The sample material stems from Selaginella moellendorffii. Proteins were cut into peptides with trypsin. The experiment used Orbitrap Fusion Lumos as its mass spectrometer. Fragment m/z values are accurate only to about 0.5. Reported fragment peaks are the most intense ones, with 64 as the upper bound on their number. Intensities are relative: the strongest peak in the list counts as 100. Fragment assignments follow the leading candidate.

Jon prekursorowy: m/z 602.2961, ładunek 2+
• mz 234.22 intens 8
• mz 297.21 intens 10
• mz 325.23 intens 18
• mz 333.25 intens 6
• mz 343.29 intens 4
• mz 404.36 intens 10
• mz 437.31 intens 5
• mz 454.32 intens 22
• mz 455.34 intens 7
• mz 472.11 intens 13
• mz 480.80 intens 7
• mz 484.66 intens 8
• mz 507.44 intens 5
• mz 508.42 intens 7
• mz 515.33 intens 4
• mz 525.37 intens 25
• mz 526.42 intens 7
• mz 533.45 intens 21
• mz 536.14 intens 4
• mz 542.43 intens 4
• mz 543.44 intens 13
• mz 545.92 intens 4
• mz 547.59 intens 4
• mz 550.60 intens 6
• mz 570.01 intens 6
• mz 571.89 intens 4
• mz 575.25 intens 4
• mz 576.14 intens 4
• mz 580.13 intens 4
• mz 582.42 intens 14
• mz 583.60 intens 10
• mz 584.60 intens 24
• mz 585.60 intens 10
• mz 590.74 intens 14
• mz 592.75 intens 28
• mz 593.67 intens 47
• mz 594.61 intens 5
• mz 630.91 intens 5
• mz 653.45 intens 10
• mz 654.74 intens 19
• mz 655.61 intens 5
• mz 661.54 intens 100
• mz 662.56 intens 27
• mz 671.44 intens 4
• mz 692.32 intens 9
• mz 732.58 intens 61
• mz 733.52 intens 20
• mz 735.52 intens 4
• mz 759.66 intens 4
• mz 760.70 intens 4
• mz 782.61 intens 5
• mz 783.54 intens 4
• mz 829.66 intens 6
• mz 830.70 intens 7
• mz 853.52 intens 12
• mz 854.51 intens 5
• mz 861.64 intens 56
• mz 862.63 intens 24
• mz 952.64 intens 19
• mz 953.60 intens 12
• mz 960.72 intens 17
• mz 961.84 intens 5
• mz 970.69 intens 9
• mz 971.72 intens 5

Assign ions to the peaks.
661.54 is y7, 732.58 is y8, 861.64 is y9, 593.67 is prec-18^2+, 662.56 is y7 isotope, 525.37 is b5-18, 862.63 is y9 isotope, 454.32 is b4-18, 533.45 is y5, 733.52 is y8 isotope, 952.64 is b10-18, 325.23 is b3-18, 960.72 is y10, 582.42 is b6-18, 472.11 is y10-18^2+, 543.44 is b5, 853.52 is b9-18, 404.36 is y4, 653.45 is b7-18, 970.69 is b10, 234.22 is y2, 333.25 is y3, 971.72 is b10 isotope, 961.84 is y10 isotope, 782.61 is b8-18, 343.29 is b3, 671.44 is b7

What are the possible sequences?
* ENVEAGAEAVSK | near certain, 99%